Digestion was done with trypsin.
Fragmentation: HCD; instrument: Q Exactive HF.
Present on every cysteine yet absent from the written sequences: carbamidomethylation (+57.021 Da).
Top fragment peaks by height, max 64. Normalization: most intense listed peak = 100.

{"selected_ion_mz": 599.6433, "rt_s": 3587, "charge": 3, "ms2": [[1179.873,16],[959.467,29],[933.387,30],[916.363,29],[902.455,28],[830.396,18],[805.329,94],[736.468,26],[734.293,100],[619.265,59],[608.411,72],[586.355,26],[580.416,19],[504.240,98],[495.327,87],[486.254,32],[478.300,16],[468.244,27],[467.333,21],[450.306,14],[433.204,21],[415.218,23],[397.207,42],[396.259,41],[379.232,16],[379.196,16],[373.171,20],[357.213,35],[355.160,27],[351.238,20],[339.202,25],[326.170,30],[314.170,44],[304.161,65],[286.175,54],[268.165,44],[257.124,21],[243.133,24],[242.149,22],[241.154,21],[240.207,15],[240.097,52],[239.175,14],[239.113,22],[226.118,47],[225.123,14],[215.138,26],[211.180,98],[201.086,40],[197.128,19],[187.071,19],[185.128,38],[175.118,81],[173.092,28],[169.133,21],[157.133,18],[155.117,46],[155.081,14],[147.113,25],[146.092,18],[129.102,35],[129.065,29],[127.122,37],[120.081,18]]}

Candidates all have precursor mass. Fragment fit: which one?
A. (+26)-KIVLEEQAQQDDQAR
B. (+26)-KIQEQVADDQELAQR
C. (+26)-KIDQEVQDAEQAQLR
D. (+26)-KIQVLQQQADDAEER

(+26)-KIQVLQQQADDAEER, listed as D. The b and y ions that match come to 2 for A, 3 for B, 2 for C and 13 for D.

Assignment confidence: high, 90%
Ions assigned: 175.118 y(1), 304.161 y(2), 433.204 y(3), 504.240 y(4), 619.265 y(5), 734.293 y(6), 805.329 y(7), 933.387 y(8), 155.117 b(1), 396.259 b(3), 495.327 b(4), 608.411 b(5), 736.468 b(6), 916.363 y(8)-NH3, 379.232 b(3)-NH3, 478.300 b(4)-NH3, 127.122 a(1), 240.207 a(2), 467.333 a(4), 580.416 a(5), 173.092 internal AE-CO, 187.071 internal AD, 201.086 internal AE, 242.149 internal IQ, 257.124 internal QQ